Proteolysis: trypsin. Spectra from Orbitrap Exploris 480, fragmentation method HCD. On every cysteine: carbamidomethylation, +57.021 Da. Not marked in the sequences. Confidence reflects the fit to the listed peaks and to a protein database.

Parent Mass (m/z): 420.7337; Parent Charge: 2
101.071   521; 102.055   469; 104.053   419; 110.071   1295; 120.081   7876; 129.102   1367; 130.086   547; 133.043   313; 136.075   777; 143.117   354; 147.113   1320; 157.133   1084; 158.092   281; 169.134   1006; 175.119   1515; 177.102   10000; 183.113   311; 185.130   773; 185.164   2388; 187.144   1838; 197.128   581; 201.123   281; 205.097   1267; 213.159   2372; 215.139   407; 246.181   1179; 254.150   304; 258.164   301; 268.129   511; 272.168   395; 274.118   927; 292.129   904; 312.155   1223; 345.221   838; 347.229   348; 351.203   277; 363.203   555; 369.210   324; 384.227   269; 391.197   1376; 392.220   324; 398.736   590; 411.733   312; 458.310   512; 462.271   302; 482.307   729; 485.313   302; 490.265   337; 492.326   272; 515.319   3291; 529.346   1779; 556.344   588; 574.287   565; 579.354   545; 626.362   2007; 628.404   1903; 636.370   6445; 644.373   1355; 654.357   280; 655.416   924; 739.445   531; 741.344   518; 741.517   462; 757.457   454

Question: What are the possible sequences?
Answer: GFGSFVVK
Confidence in the match: 0.99

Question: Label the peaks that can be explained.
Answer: 120.081 -> imm. F | 129.102 -> y1-H2O | 130.086 -> y1-NH3 | 147.113 -> y1 | 177.102 -> a2 | 205.097 -> b2 | 246.181 -> y2 | 274.118 -> internal FGS-H2O | 292.129 -> internal FGS | 391.197 -> internal GSFV | 392.220 -> y7 2+ | 411.733 -> prec-H2O 2+ | 579.354 -> y5 | 636.370 -> y6